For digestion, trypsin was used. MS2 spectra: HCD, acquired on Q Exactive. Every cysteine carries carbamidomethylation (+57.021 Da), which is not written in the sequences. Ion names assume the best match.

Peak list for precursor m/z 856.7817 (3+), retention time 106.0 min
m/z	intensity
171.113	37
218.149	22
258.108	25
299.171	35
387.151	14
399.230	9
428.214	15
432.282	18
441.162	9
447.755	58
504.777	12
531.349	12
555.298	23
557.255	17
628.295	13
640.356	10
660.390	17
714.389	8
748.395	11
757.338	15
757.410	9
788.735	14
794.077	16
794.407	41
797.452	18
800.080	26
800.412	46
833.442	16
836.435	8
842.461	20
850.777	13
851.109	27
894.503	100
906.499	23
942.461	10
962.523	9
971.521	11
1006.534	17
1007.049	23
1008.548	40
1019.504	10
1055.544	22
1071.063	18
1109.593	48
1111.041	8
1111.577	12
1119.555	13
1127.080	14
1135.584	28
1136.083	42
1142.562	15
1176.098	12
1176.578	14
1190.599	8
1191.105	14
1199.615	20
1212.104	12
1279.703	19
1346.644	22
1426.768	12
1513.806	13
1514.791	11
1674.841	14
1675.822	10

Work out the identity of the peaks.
{"y8+": 894.503, "y8++": 447.755, "y10+": 1109.593, "y22+++ iso1": 800.412, "y21++ iso1": 1136.083, "y9+": 1008.548, "b2+": 171.113, "b3+": 299.171, "y21++": 1135.584, "parent-NH3+++": 851.109, "y22+++": 800.080, "internal QE": 258.108, "y17++": 906.499, "y10++": 555.298, "b13+": 1346.644, "y2+": 218.149, "b10+": 1055.544, "y16++": 842.461, "y22++": 1199.615, "y12+": 1279.703, "y20++": 1071.063, "y4+": 432.282, "y7+": 797.452, "y19++": 1006.534, "y6+": 660.390, "b5+": 557.255, "y16-H2O++": 833.442, "b7+": 757.338, "b11+": 1142.562, "b4+": 428.214, "y21-NH3++": 1127.080, "internal QEE": 387.151, "b16+": 1674.841, "y22-NH3++": 1191.105, "b6+": 628.295, "y14+": 1513.806, "b21++": 1119.555, "parent-H2O+++": 850.777, "b22++": 1176.098, "y5+": 531.349, "y9++": 504.777, "y13+": 1426.768, "y14-H2O++": 748.395, "y12++": 640.356, "b19++": 1019.504, "b9+": 942.461, "y14++": 757.410, "y7++": 399.230, "y18-NH3++": 962.523, "y22-H2O++": 1190.599, "b21-NH3++": 1111.041}

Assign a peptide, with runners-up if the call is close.
AVQEEAEKGLSFGLTNPHEVTLAK
Conf.: near certain